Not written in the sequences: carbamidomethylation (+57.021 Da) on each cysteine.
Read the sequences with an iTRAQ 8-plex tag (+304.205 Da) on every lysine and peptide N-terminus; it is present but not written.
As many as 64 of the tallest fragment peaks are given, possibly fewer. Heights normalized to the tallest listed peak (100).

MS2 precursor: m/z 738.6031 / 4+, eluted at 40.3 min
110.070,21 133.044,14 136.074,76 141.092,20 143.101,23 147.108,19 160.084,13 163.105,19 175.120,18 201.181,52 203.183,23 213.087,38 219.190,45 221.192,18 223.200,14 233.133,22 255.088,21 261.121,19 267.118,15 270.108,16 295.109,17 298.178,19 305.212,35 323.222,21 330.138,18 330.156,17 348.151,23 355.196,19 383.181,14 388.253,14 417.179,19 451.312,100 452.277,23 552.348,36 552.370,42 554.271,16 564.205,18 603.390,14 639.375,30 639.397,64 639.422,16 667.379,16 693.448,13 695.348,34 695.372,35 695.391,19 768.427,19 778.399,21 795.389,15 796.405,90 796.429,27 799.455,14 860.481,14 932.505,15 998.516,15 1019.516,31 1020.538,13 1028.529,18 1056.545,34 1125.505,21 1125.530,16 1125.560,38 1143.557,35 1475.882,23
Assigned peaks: 451.31 is y1, 552.37 is y2, 639.40 is y3, 1019.52 is y6, 452.28 is b1, 695.37 is b4, 796.41 is b5, 1056.55 is b7, 1143.56 is b8, 778.40 is b5-H2O, 1125.56 is b8-H2O, 1028.53 is a7, 270.11 is internal GPD, 417.18 is internal FGPD, 133.04 is imm(C(cam)), 136.07 is imm(Y), 305.21 is whole tag
ID: FGGETPYSIM(ox)FGPDICGYSTK
Match probability: 90%
Alternatives: -
Elemental formula: C119[13C]14H199N29[15N]2O40S2 | Calculated mass: 2950.4342 Da | Error: -17.2 ppm | Matched intensity: 42% | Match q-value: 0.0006 | Precursor neutral mass: 2950.383 Da | Order not shown by the fragments: G2-E4, P6-Y7, I9-I15, C16-Y18

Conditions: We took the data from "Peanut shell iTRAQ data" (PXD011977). The sample originates from Arachis hypogaea. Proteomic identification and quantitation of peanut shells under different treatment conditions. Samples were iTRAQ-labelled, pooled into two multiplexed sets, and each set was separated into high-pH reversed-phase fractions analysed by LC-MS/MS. The sample: run type: fraction series; material: shell; extract: high-pH reversed-phase peptide fraction; itraq channels: mixed treatment conditions. Enzyme: trypsin. The experiment used TripleTOF 5600 as its mass spectrometer.